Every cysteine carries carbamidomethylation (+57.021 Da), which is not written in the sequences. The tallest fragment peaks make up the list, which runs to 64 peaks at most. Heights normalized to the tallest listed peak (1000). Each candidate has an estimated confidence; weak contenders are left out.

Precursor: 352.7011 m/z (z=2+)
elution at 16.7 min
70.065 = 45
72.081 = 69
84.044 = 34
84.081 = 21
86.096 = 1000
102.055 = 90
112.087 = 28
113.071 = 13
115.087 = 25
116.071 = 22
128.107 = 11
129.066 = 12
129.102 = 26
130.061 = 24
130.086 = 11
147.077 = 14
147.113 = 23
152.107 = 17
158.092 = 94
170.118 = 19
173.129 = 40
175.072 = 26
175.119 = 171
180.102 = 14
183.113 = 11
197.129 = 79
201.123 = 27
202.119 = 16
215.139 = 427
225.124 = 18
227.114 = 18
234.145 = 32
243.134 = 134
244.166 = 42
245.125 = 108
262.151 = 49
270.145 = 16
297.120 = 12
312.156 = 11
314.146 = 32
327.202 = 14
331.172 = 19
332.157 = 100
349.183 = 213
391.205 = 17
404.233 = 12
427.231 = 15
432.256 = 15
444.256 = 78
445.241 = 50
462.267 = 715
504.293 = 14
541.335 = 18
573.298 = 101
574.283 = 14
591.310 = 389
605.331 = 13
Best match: LTATGNK (prob. 80%)
Measured neutral mass: 703.388 Da
Interpreted peaks: 86.10 [imm L/I]; 215.14 [b2]; 591.31 [y6]; 573.30 [y6-H2O]; 197.13 [b2-H2O]; 129.10 [y1-H2O]; 147.11 [y1]; 84.08 [imm K-NH3]; 574.28 [y6-NH3]; 130.09 [y1-NH3]

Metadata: The sample was obtained from Toxoplasma gondii ME49. Sample conditions: strain: ME49; extract: in-gel tryptic digest. Proteins were digested with trypsin. The data come from Orbitrap Eclipse.